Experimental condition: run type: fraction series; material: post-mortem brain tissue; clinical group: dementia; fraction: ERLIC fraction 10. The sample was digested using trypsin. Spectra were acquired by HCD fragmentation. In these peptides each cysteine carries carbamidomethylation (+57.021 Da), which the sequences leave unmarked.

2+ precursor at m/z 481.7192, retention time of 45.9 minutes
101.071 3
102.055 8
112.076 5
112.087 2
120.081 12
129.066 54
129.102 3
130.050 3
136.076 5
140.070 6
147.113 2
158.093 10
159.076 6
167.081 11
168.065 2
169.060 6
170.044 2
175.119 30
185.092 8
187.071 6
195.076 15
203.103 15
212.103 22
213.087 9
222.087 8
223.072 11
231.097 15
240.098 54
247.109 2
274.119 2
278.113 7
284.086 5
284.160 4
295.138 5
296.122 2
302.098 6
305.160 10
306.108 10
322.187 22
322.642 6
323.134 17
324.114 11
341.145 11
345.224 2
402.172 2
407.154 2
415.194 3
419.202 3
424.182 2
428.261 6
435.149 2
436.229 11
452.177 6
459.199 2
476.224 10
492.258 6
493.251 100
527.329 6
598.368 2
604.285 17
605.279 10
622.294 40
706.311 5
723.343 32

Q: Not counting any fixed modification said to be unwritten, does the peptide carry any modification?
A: Yes. What should be reported: cyclisation to pyroglutamate on the N-terminus.

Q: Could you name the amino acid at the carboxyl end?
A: It is arginine (R).

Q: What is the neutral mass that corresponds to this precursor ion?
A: First m/z − 1.00728, then × 2: 961.424 Da.

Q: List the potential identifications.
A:
#1 (-17.03)-QQTEGNFR, confident, 99%

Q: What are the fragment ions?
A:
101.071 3 Q immonium
102.055 8 E immonium
112.076 5 unassigned
112.087 2 R-NH3 immonium
120.081 12 F immonium
129.066 54 unassigned
129.102 3 unassigned
130.050 3 unassigned
136.076 5 unassigned
140.070 6 unassigned
147.113 2 unassigned
158.093 10 y1-NH3
159.076 6 internal-EG-CO
167.081 11 unassigned
168.065 2 unassigned
169.060 6 internal-EG-H2O
170.044 2 unassigned
175.119 30 y1
185.092 8 unassigned
187.071 6 internal-EG
195.076 15 unassigned
203.103 15 internal-TE-CO
212.103 22 a2
213.087 9 internal-TE-H2O
222.087 8 b2-H2O
223.072 11 b2-NH3
231.097 15 internal-TE
240.098 54 b2
247.109 2 unassigned
274.119 2 unassigned
278.113 7 unassigned
284.086 5 unassigned
284.160 4 unassigned
295.138 5 unassigned
296.122 2 unassigned
302.098 6 unassigned
305.160 10 y2-NH3
306.108 10 unassigned
322.187 22 y2
322.642 6 unassigned
323.134 17 b3-H2O
324.114 11 unassigned
341.145 11 b3
345.224 2 unassigned
402.172 2 unassigned
407.154 2 unassigned
415.194 3 unassigned
419.202 3 y3-NH3
424.182 2 unassigned
428.261 6 unassigned
435.149 2 unassigned
436.229 11 y3
452.177 6 b4-H2O
459.199 2 unassigned
476.224 10 y4-NH3
492.258 6 unassigned
493.251 100 y4
527.329 6 unassigned
598.368 2 unassigned
604.285 17 y5-H2O
605.279 10 unassigned
622.294 40 y5
706.311 5 y6-NH3
723.343 32 y6

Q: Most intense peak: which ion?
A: You are looking at y4 at m/z 493.251, which corresponds to the last 4 residues (GNFR), charge 1+.

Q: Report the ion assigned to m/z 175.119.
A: The peak at m/z 175.119 comes from y1, that is, the last residue (R), charge 1+.